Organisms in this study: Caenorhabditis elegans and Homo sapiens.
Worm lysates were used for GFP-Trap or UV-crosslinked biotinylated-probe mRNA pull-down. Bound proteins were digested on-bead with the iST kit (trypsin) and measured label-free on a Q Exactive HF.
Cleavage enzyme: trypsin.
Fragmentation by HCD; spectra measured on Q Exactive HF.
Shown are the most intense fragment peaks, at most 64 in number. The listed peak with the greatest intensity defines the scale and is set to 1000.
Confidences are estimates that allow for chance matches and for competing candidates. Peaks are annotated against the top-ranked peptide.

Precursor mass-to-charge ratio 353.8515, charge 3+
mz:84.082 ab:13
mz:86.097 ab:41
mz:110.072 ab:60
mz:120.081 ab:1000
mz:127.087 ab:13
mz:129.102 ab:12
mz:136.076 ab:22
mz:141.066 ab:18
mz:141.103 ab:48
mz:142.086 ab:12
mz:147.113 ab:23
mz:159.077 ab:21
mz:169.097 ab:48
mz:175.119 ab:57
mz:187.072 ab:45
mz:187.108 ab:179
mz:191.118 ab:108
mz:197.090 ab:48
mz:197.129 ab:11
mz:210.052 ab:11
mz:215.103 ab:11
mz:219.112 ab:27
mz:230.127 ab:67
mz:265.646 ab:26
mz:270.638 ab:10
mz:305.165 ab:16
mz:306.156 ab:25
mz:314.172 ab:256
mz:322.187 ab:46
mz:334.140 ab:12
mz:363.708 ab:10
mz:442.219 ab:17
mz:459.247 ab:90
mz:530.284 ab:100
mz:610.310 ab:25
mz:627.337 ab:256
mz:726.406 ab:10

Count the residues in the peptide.
It contains 9 residues.

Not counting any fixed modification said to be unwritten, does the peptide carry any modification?
None to report.

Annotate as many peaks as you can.
175.12 = y1, 322.19 = y2, 459.25 = y3, 230.13 = y3^2, 530.28 = y4, 265.65 = y4^2, 627.34 = y5, 314.17 = y5^2, 726.41 = y6, 363.71 = y6^2, 219.11 = b2, 334.14 = b3, 305.17 = y2-NH3, 442.22 = y3-NH3, 610.31 = y5-NH3, 191.12 = a2, 141.10 = internal PA-CO, 159.08 = internal AD-CO, 169.10 = internal PA, 187.07 = internal AD, 187.11 = internal DV-CO, 197.13 = internal VP, 215.10 = internal DV, 306.16 = internal PAH, 110.07 = imm H, 120.08 = imm F

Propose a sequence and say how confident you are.
FADVPAHFR, probability 99%